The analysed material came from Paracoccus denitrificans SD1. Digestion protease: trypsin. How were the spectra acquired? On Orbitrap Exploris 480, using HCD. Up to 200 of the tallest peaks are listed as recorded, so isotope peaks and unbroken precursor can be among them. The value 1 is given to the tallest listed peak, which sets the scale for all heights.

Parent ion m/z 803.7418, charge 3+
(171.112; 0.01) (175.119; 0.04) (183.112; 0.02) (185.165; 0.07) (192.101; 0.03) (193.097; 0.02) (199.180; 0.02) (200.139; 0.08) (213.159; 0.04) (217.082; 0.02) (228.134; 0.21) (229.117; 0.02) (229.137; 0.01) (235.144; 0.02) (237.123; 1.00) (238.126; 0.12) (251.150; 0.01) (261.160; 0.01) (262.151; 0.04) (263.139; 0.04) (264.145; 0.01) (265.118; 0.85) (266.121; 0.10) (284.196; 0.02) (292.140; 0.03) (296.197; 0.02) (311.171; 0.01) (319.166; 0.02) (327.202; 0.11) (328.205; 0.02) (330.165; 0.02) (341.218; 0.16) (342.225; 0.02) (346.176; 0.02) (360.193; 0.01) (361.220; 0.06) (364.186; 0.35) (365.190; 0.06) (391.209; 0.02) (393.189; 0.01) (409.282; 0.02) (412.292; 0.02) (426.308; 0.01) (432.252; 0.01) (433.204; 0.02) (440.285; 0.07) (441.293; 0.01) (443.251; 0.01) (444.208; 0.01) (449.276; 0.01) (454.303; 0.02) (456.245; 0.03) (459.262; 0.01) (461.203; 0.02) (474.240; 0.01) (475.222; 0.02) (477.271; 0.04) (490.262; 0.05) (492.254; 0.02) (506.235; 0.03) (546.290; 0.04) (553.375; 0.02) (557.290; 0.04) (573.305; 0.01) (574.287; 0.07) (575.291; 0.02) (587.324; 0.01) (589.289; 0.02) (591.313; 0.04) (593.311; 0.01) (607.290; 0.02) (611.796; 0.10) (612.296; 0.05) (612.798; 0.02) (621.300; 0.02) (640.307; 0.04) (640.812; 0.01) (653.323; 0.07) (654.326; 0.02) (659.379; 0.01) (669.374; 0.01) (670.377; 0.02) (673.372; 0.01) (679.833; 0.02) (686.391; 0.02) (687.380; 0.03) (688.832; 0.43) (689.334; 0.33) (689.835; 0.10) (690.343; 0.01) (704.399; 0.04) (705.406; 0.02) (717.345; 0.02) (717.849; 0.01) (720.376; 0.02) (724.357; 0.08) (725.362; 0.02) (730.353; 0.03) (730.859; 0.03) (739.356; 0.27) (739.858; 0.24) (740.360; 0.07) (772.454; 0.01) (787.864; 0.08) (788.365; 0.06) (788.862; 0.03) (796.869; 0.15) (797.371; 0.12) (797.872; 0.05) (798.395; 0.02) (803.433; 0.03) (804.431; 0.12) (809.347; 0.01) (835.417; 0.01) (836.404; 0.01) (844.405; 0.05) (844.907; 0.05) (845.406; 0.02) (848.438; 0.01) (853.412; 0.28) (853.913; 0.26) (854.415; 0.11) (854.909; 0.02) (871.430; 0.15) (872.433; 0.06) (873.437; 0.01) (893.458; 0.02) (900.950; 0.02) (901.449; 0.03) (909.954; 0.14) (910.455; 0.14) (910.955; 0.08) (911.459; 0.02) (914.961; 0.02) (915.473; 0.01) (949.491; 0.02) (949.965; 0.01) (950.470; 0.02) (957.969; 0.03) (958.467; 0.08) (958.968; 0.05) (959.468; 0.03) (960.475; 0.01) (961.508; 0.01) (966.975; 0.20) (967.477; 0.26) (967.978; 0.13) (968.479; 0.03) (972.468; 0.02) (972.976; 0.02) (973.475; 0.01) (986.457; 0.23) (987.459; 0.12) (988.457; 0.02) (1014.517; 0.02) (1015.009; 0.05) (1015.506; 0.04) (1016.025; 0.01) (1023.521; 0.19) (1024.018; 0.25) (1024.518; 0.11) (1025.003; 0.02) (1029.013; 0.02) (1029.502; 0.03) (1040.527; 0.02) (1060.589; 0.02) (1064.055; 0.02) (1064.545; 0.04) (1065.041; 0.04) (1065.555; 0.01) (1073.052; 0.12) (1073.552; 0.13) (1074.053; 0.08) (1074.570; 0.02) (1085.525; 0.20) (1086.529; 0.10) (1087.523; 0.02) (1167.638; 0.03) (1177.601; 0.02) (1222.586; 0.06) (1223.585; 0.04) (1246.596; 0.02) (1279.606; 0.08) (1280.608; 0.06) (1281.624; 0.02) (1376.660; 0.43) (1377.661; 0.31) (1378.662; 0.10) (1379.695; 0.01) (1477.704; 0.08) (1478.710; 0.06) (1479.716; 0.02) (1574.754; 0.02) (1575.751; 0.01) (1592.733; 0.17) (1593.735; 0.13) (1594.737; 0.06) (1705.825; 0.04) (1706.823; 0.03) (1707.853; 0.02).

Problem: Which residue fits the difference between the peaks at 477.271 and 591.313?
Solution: It works out to 114.042, which fits asparagine (N) (residue mass 114.043).

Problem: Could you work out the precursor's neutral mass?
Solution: Using (m/z − 1.00728) × 3, the mass is 2408.204 Da.

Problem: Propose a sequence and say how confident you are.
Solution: TYVLNLIDTPGHVDFAYEVSR [99%]

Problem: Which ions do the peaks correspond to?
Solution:
237.123  a2
265.118  b2
1376.660  y12
688.832  y12²⁺
364.186  b3
689.334  y12²⁺ M+1
1377.661  y12 M+1
853.412  y15²⁺
739.356  y13²⁺
853.913  y15²⁺ M+1
967.477  y17²⁺ M+1
1024.018  y18²⁺ M+1
739.858  y13²⁺ M+1
986.457  y8
228.134  int LN
1085.525  y9
966.975  y17²⁺
1023.521  y18²⁺
1592.733  y14
341.218  int LNL
796.869  y14²⁺
871.430  y7
910.455  y16²⁺ M+1
909.954  y16²⁺
1593.735  y14 M+1
1073.552  y19²⁺ M+1
967.978  y17²⁺ M+2
238.126  a2 M+1
797.371  y14²⁺ M+1
1073.052  y19²⁺
987.459  y8 M+1
854.415  y15²⁺ M+2
1024.518  y18²⁺ M+2
327.202  int VLN
266.121  b2 M+1
1378.662  y12 M+2
1086.529  y9 M+1
689.835  y12²⁺ M+2
611.796  y10²⁺
910.955  y16²⁺ M+2
958.467  y17-NH3²⁺
200.139  int LN-CO
1279.606  y11
724.357  y6
787.864  y14-H2O²⁺
1477.704  y13
1074.053  y19²⁺ M+2
574.287  b5-NH3
185.165  int VL-CO
440.285  int VLNL
740.360  y13²⁺ M+2
653.323  y5
365.190  b3 M+1
872.433  y7 M+1
788.365  y14-H2O²⁺ M+1
1478.710  y13 M+1
1594.737  y14 M+2
361.220  y3
1280.608  y11 M+1
1222.586  y10
612.296  y10²⁺ M+1
958.968  y17-NH3²⁺ M+1
797.872  y14²⁺ M+2
1015.009  y18-NH3²⁺
844.907  y15-H2O²⁺ M+1
844.405  y15-H2O²⁺
490.262  y4
175.119  y1
704.399  b6
213.159  int VL
1015.506  y18-NH3²⁺ M+1
262.151  y2
1064.545  y19-NH3²⁺
640.307  y11²⁺
477.271  b4
591.313  b5
263.139  int YV
1705.825  y15
1223.585  y10 M+1
1065.041  y19-NH3²⁺ M+1
292.140  int PGH
968.479  y17²⁺ M+3
788.862  y14-H2O²⁺ M+2
901.449  y16-NH3²⁺
1706.823  y15 M+1
957.969  y17-H2O²⁺
456.245  int NLID
959.468  y17-NH3²⁺ M+2
506.235  int PGHVD
730.859  y13-H2O²⁺ M+1
730.353  y13-H2O²⁺
988.457  y8 M+2
391.209  int PGHV
229.117  int ID
575.291  b5-NH3 M+1
854.909  y15²⁺ M+3
900.950  y16-H2O²⁺
330.165  int IDT
1025.003  b18²⁺
235.144  int YV-CO
725.362  y6 M+1
1479.716  y13 M+2
612.798  y10²⁺ M+2
845.406  y15-H2O²⁺ M+2
686.391  b6-H2O
1014.517  y18-H2O²⁺
654.326  y5 M+1
346.176  b3-H2O
328.205  int VLN M+1
217.082  int DT
679.833  y12-H2O²⁺
1064.055  y19-H2O²⁺
705.406  b6 M+1
454.303  int LNLI
911.459  y16²⁺ M+3
229.137  int LN M+1
690.343  y12²⁺ M+3
573.305  b5-H2O
443.251  int LIDT
449.276  a4
459.262  b4-H2O
441.293  int VLNL M+1
393.189  int TPGH
640.812  y11²⁺ M+1
264.145  int YV M+1
873.437  y7 M+2

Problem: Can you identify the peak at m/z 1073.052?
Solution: The ion y19²⁺ accounts for m/z 1073.052: the last 19 residues (VLNLIDTPGHVDFAYEVSR), charge 2+.